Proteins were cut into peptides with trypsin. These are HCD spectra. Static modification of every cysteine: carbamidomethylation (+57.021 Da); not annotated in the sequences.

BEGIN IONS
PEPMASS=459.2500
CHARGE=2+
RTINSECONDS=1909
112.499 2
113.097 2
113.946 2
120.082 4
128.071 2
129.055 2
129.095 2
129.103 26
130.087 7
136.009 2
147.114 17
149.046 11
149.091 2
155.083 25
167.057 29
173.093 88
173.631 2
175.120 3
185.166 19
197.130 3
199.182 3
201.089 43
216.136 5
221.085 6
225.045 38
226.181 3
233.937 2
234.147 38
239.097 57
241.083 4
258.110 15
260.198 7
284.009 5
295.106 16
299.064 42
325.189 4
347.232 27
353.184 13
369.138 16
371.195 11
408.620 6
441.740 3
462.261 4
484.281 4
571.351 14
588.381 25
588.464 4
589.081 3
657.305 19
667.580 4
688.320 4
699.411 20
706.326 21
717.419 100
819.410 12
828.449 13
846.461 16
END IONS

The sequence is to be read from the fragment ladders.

Neutral mass 916.485 Da (precursor m/z 459.2500, 2+).

From a start of water plus a proton (19.018), the y ions read from the C-terminal end:
y1 147.114: +128.096 = K
y2 234.147: +87.033 = S
y3 347.232: +113.085 = L/I
y5 588.381: +241.149 = perhaps L/I + Q (order unknown)
y6 717.419: +129.038 = E
y7 846.461: +129.042 = E
From the last y ion to the intact peptide (MH+): 71.03 = A

So far the sequence reads AEE[gap 241.149]LSK, with masses in place of the unread parts. L is written for L/I.

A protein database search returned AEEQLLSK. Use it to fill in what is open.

QL weighs 241.143, for the gap of 241.149.
Whole peptide: calculated 916.487 Da, measured 916.485.

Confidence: 90%
Assigned peaks: 129.103 [y1-H2O]; 130.087 [y1-NH3]; 147.114 [y1]; 173.093 [a2]; 201.089 [b2]; 216.136 [y2-H2O]; 234.147 [y2]; 258.110 [internal EQ]; 347.232 [y3]; 353.184 [internal EQL-H2O]; 371.195 [internal EQL]; 484.281 [internal EQLL]; 571.351 [y5-NH3]; 588.381 [y5]; 699.411 [y6-H2O]; 717.419 [y6]; 828.449 [y7-H2O]; 846.461 [y7]